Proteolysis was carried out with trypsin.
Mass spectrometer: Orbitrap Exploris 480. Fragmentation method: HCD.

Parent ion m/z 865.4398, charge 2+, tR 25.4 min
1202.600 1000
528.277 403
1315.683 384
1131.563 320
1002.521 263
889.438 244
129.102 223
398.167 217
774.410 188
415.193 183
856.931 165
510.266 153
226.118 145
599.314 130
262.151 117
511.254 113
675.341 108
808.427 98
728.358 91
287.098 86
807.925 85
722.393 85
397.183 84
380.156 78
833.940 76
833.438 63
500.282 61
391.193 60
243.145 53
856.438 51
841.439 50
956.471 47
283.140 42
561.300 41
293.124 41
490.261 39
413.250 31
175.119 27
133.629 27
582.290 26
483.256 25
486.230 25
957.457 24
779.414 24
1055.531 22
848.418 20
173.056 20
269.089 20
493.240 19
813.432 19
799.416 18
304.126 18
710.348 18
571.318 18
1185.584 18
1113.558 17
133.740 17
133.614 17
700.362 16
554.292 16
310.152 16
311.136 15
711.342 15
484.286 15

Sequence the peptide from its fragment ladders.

The neutral mass calculated from the precursor m/z 865.4398 and charge 2+ is 1728.865 Da.

y series, read from the C-terminus, starting from water plus a proton (19.018):
y1 175.119: +156.101 = R
y2 262.151: +87.032 = S
y3 391.193: +129.042 = E
y4 490.261: +99.068 = V
y5 561.300: +71.039 = A
y6 675.341: +114.041 = N
y7 774.410: +99.069 = V
y8 889.438: +115.028 = D
y9 1002.521: +113.083 = L/I
y10 1131.563: +129.042 = E
y11 1202.600: +71.037 = A
y12 1315.683: +113.083 = L/I
Last y -> MH+ (whole peptide): 414.19 = a gap of unknown composition

b ions: N-terminus first, starting mass one proton (1.007):
b2 173.056: +172.049 = perhaps D + G (order unknown)
b3 287.098: +114.042 = N
b4 415.193: +128.095 = K
b5 528.277: +113.084 = L/I
b6 599.314: +71.037 = A
b7 728.358: +129.044 = E
b8 841.439: +113.081 = L/I
b9 956.471: +115.032 = D
b10 1055.531: +99.060 = V

What the steps support is [172.049 Da]NKLAELDVNAVESR; they leave the rest open. Each L may be isoleucine.

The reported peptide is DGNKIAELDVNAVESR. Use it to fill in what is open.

Gap 172.049 -> DG (172.048)
Its calculated mass is 1728.864 Da, and the precursor gives 1728.865.

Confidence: 99%
What each peak is: [(173.06, "b2"), (175.12, "y1"), (243.15, "int NK"), (262.15, "y2"), (269.09, "b3-H2O"), (287.10, "b3"), (391.19, "y3"), (397.18, "b4-H2O"), (398.17, "b4-NH3"), (413.25, "int GNKI"), (415.19, "b4"), (490.26, "y4"), (500.28, "a5"), (510.27, "b5-H2O"), (511.25, "b5-NH3"), (528.28, "b5"), (561.30, "y5"), (571.32, "a6"), (582.29, "b6-NH3"), (599.31, "b6"), (675.34, "y6"), (700.36, "a7"), (710.35, "b7-H2O"), (722.39, "y13++"), (728.36, "b7"), (774.41, "y7"), (779.41, "y14++"), (799.42, "y15-NH3++"), (807.93, "y15++"), (808.43, "y15++ isotope"), (841.44, "b8"), (856.44, "p-H2O++"), (856.93, "p-NH3++"), (889.44, "y8"), (956.47, "b9"), (1002.52, "y9"), (1055.53, "b10"), (1113.56, "y10-H2O"), (1131.56, "y10"), (1202.60, "y11"), (1315.68, "y12")]